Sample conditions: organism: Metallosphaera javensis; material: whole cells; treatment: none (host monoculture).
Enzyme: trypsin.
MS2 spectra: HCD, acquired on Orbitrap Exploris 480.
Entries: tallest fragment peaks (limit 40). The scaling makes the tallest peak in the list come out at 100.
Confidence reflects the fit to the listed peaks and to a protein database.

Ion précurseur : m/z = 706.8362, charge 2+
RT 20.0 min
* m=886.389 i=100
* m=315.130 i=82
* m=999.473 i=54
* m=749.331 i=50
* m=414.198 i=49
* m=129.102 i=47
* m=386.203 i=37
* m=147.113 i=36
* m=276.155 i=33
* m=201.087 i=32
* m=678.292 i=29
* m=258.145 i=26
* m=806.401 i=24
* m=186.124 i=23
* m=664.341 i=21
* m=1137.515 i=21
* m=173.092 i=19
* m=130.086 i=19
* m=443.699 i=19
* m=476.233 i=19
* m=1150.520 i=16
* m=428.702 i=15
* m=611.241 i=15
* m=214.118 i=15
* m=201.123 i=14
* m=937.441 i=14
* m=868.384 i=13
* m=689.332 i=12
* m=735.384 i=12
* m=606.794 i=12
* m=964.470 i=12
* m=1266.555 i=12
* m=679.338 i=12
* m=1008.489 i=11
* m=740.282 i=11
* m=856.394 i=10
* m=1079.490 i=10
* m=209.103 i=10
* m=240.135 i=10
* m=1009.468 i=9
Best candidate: AENVIHASDAEEK
Est. probability: 99%
Modifications: none | Molecular formula: C58H93N17O24 | Precursor mass error: -0.1 ppm | Intensity explained: 79% | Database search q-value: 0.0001 | Order not fixed by the main ion series: A1-E2, S8-D9, A10-E11
Ions assigned: 129.10 (y1-H2O+); 130.09 (y1-NH3+); 147.11 (y1+); 173.09 (a2+); 201.09 (b2+); 209.10 (internal HA); 214.12 (internal NV); 258.15 (y2-H2O+); 276.16 (y2+); 315.13 (b3+); 386.20 (a4+); 414.20 (b4+); 443.70 (y8++); 476.23 (y4+); 606.79 (y11++); 664.34 (b6+); 678.29 (y6+); 735.38 (b7+); 749.33 (y7+); 868.38 (y8-H2O+); 886.39 (y8+); 937.44 (b9+); 999.47 (y9+); 1137.52 (b11+); 1266.56 (b12+)
Apparently also in the isolation window: KGTGHPDYIADSASEEASRK/3 at m/z 707.01, with 186.12 (b2+); 806.40 (y7+); 856.39 (b8+); 964.47 (y9+); 1079.49 (y10+)